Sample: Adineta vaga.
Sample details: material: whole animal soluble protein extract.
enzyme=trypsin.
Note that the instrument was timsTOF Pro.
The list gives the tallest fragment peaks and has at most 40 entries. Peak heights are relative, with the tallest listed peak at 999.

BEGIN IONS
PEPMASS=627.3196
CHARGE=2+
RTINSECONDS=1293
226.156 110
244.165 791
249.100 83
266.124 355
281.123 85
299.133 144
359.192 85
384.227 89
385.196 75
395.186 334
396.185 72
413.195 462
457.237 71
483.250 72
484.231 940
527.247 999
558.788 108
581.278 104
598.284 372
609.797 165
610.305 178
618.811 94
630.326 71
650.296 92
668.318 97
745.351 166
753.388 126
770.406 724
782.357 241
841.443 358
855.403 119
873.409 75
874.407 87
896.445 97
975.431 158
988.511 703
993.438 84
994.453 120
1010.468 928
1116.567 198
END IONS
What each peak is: none
Putative IDs: not identified
Precursor neutral mass: 1252.625 Da